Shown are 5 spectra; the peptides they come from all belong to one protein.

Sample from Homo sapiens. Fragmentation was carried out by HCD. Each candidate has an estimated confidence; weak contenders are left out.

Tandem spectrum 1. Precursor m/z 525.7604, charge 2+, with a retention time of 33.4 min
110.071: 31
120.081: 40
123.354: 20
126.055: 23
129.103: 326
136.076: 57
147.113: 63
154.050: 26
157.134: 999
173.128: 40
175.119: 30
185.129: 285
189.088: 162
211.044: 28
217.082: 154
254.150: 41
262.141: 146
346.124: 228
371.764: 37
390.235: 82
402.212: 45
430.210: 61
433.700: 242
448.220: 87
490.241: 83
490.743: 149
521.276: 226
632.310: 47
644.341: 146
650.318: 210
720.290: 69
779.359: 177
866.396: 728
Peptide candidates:
1. ALSEEMKDK [secure, 99%]
Peak identities: 129.103 = y1-H2O, 147.113 = y1, 157.134 = a2, 185.129 = b2, 189.088 = internal-SE-CO, 217.082 = internal-SE, 254.150 = b3-H2O, 262.141 = y2, 346.124 = internal-SEE, 390.235 = y3, 433.700 = y7^2+, 490.241 = y8^2+, 521.276 = y4, 632.310 = y5-H2O, 650.318 = y5, 779.359 = y6, 866.396 = y7

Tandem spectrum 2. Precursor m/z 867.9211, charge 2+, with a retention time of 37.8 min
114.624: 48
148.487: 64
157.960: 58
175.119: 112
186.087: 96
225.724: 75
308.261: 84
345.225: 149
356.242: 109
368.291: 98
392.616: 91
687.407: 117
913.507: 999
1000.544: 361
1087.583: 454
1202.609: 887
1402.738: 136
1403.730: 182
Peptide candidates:
1. ANM[Oxidation]SLDSSPESAALAVR [secure, 99%]
Peak identities: 175.119 = y1, 186.087 = b2, 345.225 = y3, 687.407 = y7, 913.507 = y9, 1000.544 = y10, 1087.583 = y11, 1202.609 = y12, 1402.738 = y14, 1403.730 = y14 isotope

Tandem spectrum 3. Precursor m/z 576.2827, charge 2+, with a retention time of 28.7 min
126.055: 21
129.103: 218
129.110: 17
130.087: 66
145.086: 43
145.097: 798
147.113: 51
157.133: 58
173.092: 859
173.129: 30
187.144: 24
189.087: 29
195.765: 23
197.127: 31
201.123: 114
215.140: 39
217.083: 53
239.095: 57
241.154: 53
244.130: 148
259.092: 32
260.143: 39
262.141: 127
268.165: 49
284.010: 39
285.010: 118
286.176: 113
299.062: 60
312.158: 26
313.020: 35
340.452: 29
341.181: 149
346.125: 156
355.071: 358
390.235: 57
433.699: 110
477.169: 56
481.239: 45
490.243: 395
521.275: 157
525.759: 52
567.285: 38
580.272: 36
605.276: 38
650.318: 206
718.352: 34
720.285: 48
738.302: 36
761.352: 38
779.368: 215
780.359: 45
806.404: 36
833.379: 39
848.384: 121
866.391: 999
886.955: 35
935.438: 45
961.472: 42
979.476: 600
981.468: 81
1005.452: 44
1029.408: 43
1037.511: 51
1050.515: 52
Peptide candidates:
1. TALSEEMKDK [secure, 99%]
Peak identities: 129.103 = y1-H2O, 130.087 = y1-NH3, 145.097 = a2, 147.113 = y1, 173.092 = b2, 173.129 = internal-LS-CO, 189.087 = internal-SE-CO, 201.123 = internal-LS, 217.083 = internal-SE, 244.130 = y2-H2O, 259.092 = internal-EE, 260.143 = internal-MK, 262.141 = y2, 268.165 = b3-H2O, 286.176 = b3, 346.125 = internal-SEE, 390.235 = y3, 433.699 = y7^2+, 481.239 = y8-H2O^2+, 490.243 = y8^2+, 521.275 = y4, 525.759 = y9^2+, 567.285 = p-H2O^2+, 650.318 = y5, 761.352 = y6-H2O, 848.384 = y7-H2O, 866.391 = y7, 961.472 = y8-H2O, 979.476 = y8, 1005.452 = b9, 1050.515 = y9

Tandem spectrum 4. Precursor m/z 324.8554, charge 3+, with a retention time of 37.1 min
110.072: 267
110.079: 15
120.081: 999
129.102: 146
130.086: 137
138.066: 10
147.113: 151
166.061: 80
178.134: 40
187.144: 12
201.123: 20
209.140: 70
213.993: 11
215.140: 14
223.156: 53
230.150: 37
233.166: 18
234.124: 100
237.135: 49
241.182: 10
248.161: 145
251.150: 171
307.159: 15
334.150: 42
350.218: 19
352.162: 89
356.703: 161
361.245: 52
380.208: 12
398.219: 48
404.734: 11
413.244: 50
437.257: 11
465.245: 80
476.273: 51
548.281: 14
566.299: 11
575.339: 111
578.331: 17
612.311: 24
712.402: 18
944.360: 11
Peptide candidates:
1. FLHVDITK [secure, 99%]
Peak identities: 110.072 = imm(H), 120.081 = imm(F), 129.102 = y1-H2O, 130.086 = y1-NH3, 147.113 = y1, 187.144 = internal-IT-CO, 209.140 = internal-HV-CO, 215.140 = internal-IT, 223.156 = internal-LH-CO, 230.150 = y2-H2O, 233.166 = a2, 237.135 = internal-HV, 248.161 = y2, 251.150 = internal-LH, 350.218 = internal-LHV, 352.162 = internal-HVD, 356.703 = y6^2+, 361.245 = y3, 380.208 = b3-H2O, 398.219 = b3, 404.734 = y7-NH3^2+, 413.244 = y7^2+, 465.245 = internal-LHVD, 476.273 = y4, 575.339 = y5, 612.311 = b5, 712.402 = y6

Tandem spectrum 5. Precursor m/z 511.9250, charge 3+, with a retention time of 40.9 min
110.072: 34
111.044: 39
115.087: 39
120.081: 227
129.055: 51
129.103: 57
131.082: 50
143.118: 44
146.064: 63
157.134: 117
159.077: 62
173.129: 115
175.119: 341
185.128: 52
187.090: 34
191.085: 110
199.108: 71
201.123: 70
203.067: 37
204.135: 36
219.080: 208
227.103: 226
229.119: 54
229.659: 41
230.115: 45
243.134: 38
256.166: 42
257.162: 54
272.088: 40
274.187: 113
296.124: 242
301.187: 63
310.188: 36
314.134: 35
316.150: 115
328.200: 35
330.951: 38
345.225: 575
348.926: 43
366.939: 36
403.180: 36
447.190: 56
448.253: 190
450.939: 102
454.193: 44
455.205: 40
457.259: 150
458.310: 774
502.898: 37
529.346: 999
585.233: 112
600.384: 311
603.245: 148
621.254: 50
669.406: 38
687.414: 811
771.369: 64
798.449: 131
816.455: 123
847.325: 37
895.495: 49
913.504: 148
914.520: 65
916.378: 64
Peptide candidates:
1. MSLDSSPESAALAVR [secure, 99%]
Peak identities: 131.082 = internal-SA-CO, 157.134 = internal-AL-CO, 159.077 = internal-SA, 173.129 = internal-SL-CO, 175.119 = y1, 185.128 = internal-AL, 191.085 = a2, 199.108 = internal-PE-CO, 201.123 = internal-SL, 203.067 = internal-DS, 219.080 = b2, 227.103 = internal-PE, 229.119 = internal-LD, 229.659 = y4^2+, 230.115 = internal-SAA, 256.166 = internal-AAL, 257.162 = y2-NH3, 274.187 = y2, 296.124 = internal-SPE-H2O, 314.134 = internal-SPE, 316.150 = internal-SLD, 328.200 = y3-NH3, 345.225 = y3, 403.180 = internal-SLDS, 447.190 = b4, 448.253 = y9-H2O^2+, 457.259 = y9^2+, 458.310 = y4, 529.346 = y5, 600.384 = y6, 603.245 = b6-H2O, 621.254 = b6, 669.406 = y7-H2O, 687.414 = y7, 798.449 = y8-H2O, 816.455 = y8, 895.495 = y9-H2O, 913.504 = y9, 916.378 = b9-H2O

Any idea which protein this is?
1-acylglycerol-3-phosphate O-acyltransferase PNPLA3 (PNPLA3, Q9NST1).

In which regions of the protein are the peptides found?
FLHVDITK (202-209), ANMSLDSSPESAALAVR (279-295), MSLDSSPESAALAVR (281-295), TALSEEMKDK (326-335), ALSEEMKDK (327-335).

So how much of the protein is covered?
The covered part amounts to 35 of 481 residues (7%).